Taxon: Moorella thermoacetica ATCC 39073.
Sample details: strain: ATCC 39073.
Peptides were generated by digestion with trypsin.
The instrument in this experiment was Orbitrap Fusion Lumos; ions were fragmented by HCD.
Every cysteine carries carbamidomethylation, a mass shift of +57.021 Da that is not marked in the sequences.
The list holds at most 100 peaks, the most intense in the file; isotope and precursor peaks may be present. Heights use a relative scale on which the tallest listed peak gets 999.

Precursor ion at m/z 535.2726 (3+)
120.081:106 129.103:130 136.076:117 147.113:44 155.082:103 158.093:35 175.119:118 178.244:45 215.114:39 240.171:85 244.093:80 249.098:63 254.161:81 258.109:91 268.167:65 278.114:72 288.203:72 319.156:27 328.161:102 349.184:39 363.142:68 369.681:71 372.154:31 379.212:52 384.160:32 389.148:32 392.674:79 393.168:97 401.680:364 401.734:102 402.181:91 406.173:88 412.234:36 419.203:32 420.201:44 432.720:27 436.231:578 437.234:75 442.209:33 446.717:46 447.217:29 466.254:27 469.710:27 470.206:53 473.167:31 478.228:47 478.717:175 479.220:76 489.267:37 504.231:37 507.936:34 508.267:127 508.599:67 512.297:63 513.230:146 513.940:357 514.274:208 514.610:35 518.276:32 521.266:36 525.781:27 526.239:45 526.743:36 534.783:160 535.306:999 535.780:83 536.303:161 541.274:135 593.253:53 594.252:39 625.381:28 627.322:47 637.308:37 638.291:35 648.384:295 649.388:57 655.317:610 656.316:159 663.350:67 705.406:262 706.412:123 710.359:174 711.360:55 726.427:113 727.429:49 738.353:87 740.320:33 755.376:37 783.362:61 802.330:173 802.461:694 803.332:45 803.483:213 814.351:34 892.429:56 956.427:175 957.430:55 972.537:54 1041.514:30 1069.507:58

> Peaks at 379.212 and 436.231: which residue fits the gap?
Delta = 57.019; match: glycine (G) (residue mass 57.021).

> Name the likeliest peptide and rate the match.
RPGTENM(ox)PGIVGFGR
Estimated probability: 99%

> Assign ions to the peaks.
Imm-F at 120.081 | internal PG at 155.082 | y1-NH3 at 158.093 | y1 at 175.119 | y2-NH3 at 215.114 | internal EN at 244.093 | b2 at 254.161 | internal PGI at 268.167 | b6-H2O²⁺ at 319.156 | b6²⁺ at 328.161 | y3 at 379.212 | b7-H2O²⁺ at 392.674 | b7-NH3²⁺ at 393.168 | b7²⁺ at 401.680 | y8²⁺ at 401.734 | b7²⁺+i at 402.181 | b4 at 412.234 | y4-NH3 at 419.203 | y4 at 436.231 | y4+i at 437.234 | b9-H2O²⁺ at 469.710 | b9-NH3²⁺ at 470.206 | b9²⁺ at 478.717 | b9²⁺+i at 479.220 | prec-CH4SO³⁺ at 513.940 | prec-CH4SO³⁺+i at 514.274 | prec-CH4SO³⁺+2i at 514.610 | y5-NH3 at 518.276 | b5 at 541.274 | a6 at 627.322 | b6-H2O at 637.308 | b6-NH3 at 638.291 | y6 at 648.384 | y6+i at 649.388 | b6 at 655.317 | b6+i at 656.316 | y7 at 705.406 | y7+i at 706.412 | b7-CH4SO at 738.353 | y8 at 802.461 | b9-CH4SO at 892.429 | b9 at 956.427 | b9+i at 957.430 | a10 at 1041.514 | b10 at 1069.507

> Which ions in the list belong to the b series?
b2, b4, b5, b6, b7, b9 and b10.